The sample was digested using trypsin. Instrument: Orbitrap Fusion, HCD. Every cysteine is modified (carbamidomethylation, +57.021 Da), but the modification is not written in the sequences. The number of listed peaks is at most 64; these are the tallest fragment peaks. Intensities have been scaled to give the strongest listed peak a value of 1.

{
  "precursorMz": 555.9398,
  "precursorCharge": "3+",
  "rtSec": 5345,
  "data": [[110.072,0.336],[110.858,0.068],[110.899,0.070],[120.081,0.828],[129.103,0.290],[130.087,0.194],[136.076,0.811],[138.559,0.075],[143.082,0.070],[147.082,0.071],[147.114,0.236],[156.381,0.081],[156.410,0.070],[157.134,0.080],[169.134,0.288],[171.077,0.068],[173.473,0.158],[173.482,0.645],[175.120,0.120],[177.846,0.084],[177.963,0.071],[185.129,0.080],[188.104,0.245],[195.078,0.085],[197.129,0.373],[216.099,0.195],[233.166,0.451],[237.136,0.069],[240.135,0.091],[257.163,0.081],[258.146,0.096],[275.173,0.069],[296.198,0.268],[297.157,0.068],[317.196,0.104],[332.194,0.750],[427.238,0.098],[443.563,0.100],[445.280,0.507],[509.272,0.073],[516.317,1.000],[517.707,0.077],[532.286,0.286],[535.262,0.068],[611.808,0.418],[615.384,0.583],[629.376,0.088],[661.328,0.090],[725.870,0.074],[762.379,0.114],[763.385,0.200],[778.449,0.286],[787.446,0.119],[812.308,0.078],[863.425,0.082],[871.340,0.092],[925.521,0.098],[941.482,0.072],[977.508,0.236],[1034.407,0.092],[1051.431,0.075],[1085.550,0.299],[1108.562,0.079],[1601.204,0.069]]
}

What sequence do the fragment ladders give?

The neutral mass calculated from the precursor m/z 555.9398 and charge 3+ is 1664.798 Da.

Start at 19.018 (water plus a proton) and follow the y series from the C-terminus:
y1 147.114: +128.096 = K
y2 275.173: +128.059 = Q
y3 332.194: +57.021 = G
y4 445.280: +113.086 = L/I
y5 516.317: +71.037 = A
y6 615.384: +99.067 = V
y7 778.449: +163.065 = Y
y8 925.521: +147.072 = F
y9 1085.550: +160.029 = C(+57.02)
Subtracting the last y ion from MH+: 580.25 = an unassigned stretch

b series, N-terminal residue first, counted from a proton (1.007):
b2 216.099: +215.092 = a gap that may be N + T, or Q + S (this step gives no order)
b ion 1051.431: +835.332 = an unassigned stretch

The complement of y 1085.550 lies 365.16 from b 216.099: an unassigned stretch

What the steps support is [215.092 Da][365.16 Da]CFYVALGQK; they leave the rest open. Mass does not tell L from I, so L stands for either.

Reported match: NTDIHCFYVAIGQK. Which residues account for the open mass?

NT weighs 215.091, for the gap of 215.092.
DIH weighs 365.170, for the gap of 365.16.
Peptide mass: 1664.798 Da (calculated).

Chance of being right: 99%
Annotation:
imm(H) 110.072
imm(F) 120.081
y(1)-H2O 129.103
y(1)-NH3 130.087
imm(Y) 136.076
y(1) 147.114
internal AI-CO 157.134
internal AI 185.129
a(2) 188.104
b(2) 216.099
y(2)-H2O 257.163
y(2)-NH3 258.146
y(2) 275.173
y(3) 332.194
y(4) 445.280
y(5) 516.317
b(8)-NH3++ 517.707
y(10)++ 611.808
y(6) 615.384
y(12)++ 725.870
y(7) 778.449
b(7)-NH3 871.340
y(8) 925.521
b(8)-NH3 1034.407
b(8) 1051.431
y(9) 1085.550
Looks chimeric with: FIPVVMLTTESQAAR, charge 3, m/z 554.97; its peaks: y(1) 175.120, y(3) 317.196, y(5) 532.286, y(6) 661.328, y(7) 762.379, y(8) 863.425